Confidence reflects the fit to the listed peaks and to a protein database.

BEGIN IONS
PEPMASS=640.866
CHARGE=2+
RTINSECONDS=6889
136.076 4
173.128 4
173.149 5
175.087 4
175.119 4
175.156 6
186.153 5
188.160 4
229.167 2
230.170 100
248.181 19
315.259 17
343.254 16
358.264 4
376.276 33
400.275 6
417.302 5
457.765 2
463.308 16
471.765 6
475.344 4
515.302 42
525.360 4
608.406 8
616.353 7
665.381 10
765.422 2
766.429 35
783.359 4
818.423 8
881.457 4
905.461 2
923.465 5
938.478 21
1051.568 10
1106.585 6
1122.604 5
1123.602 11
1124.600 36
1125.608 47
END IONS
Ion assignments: [(376.28, "y1 +K[TMT6plex]"), (463.31, "y2 +S"), (665.38, "y3 +W[Oxidation]"), (766.43, "y4 +T"), (881.46, "y5 +D"), (938.48, "y6 +G"), (343.25, "b1 +[TMT6plex]-I"), (400.28, "b2 +G"), (515.30, "b3 +D"), (616.35, "b4 +T"), (818.42, "b5 +W[Oxidation]"), (905.46, "b6 +S"), (358.26, "y1-H2O"), (315.26, "a1"), (230.17, "tag ion")]
Likeliest peptide: [TMT6plex]-IGDTW[Oxidation]SK[TMT6plex]
Est. probability: 90%
Modified residues: a TMT 6/10/11-plex tag on the N-terminus, oxidation on W5 and a TMT 6/10/11-plex tag on K7
Chemical formula: C52[13C]8H95N11[15N]2O17
Intensity explained: 60%
Protein match: Fibronectin (FN1, P02751)
Location: 242-248
Order taken from the database: none

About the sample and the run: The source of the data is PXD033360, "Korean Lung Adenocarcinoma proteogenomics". Material from Homo sapiens was analysed. Conditions of this sample: material: lung tissue; clinical group: never-smoker lung adenocarcinoma without EGFR or ALK alteration; extract: tryptic peptides, high-pH reversed-phase fraction, global proteome; fraction: 5. The digestion used trypsin. The instrument was Q Exactive, and the fragmentation method was HCD.